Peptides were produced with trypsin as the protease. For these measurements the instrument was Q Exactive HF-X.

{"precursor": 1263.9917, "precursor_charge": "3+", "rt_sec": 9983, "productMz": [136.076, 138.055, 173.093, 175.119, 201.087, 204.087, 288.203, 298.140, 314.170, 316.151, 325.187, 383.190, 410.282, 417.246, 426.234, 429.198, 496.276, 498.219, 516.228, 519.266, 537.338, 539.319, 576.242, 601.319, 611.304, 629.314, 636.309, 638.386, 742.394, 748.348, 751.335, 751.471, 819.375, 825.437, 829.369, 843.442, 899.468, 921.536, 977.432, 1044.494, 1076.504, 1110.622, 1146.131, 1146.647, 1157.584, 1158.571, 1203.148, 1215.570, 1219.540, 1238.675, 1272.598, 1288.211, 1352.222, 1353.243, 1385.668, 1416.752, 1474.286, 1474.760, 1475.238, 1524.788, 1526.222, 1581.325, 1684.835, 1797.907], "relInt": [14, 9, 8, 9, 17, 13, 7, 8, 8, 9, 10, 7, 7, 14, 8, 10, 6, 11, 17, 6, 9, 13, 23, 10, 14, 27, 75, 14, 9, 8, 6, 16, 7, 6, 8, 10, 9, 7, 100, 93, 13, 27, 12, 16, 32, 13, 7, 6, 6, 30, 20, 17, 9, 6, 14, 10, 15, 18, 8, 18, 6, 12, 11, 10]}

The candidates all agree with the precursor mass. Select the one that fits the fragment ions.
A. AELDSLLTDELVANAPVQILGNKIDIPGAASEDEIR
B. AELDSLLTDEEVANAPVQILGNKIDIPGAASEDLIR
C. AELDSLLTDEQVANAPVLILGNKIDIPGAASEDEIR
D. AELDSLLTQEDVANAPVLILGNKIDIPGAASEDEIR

The answer is C.

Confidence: 99%
Annotated peaks: {"y1": 175.119, "y2": 288.203, "y3": 417.246, "y6": 748.348, "y7": 819.375, "y10": 1044.494, "y11": 1157.584, "y12": 1272.598, "y16": 1684.835, "y17": 1797.907, "y17++": 899.468, "y21++": 1110.622, "y22++": 1146.131, "y24++": 1238.675, "y25++": 1288.211, "y26++": 1352.222, "y27++": 1416.752, "y28++": 1474.286, "y29++": 1524.788, "y30++": 1581.325, "b2": 201.087, "b3": 314.170, "b4": 429.198, "b5": 516.228, "b6": 629.314, "b7": 742.394, "b8": 843.442, "b11": 1215.570, "b13": 1385.668, "b23++": 1203.148, "b5-H2O": 498.219, "b6-H2O": 611.304, "b8-H2O": 825.437, "a2": 173.093, "a6": 601.319, "internal-LDS-H2O": 298.140, "internal-LDS": 316.151, "internal-DIPG": 383.190}